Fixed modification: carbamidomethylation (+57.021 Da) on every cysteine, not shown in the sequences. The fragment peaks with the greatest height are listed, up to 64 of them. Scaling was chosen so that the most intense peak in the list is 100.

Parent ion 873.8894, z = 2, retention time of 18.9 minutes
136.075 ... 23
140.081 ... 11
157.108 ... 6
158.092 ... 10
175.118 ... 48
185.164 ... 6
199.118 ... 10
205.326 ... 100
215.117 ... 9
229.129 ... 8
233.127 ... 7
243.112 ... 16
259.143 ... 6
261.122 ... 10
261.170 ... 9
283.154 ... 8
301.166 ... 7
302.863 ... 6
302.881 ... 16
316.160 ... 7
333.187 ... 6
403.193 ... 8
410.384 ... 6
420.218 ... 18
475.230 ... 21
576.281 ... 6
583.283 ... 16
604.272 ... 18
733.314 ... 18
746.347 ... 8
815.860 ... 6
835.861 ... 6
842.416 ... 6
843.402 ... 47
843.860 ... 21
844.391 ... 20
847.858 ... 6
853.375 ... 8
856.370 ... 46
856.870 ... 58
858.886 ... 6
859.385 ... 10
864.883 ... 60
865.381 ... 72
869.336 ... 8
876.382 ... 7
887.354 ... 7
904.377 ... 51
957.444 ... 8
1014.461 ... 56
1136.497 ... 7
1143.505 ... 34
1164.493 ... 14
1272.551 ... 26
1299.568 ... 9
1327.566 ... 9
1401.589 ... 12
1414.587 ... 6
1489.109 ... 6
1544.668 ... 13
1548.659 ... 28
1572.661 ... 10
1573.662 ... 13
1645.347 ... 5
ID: (+42.01)-RFEEEGNPYYSSAR
Estimated probability: 90%
Mods: acetylation on the N-terminus; Formula: C76H107N21O27; Share of listed intensity explained: 64%; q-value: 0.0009; From protein: Methylcrotonoyl-CoA carboxylase beta chain, mitochondrial (Mccc2, Q3ULD5); Species: Mus musculus
Fragment ions: 175.118 [y1] | 333.187 [y3] | 420.218 [y4] | 583.283 [y5] | 746.347 [y6] | 843.402 [y7] | 957.444 [y8] | 1014.461 [y9] | 1143.505 [y10] | 1272.551 [y11] | 1401.589 [y12] | 1548.659 [y13] | 199.118 [b1] | 475.230 [b3] | 604.272 [b4] | 733.314 [b5] | 904.377 [b7] | 1164.493 [b9] | 1327.566 [b10] | 1414.587 [b11] | 1572.661 [b13] | 157.108 [y1-H2O] | 158.092 [y1-NH3] | 229.129 [y2-NH3] | 316.160 [y3-NH3] | 403.193 [y4-NH3] | 887.354 [b7-NH3] | 576.281 [a4] | 876.382 [a7] | 1136.497 [a9] | 1299.568 [a10] | 1544.668 [a13] | 864.883 [precursor-H2O²⁺] | 865.381 [precursor-NH3²⁺] | 233.127 [internal PY-CO] | 261.122 [internal PY] | 136.075 [immonium Y] | 1573.662 [b13 13C]

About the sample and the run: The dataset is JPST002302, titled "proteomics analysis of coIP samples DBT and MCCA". The biological source of the sample is Mus musculus. Conditions of this sample: treatment: anti-MCCA antibody pull-down. Proteolysis was carried out with trypsin. MS/MS on Q Exactive, fragmentation by HCD.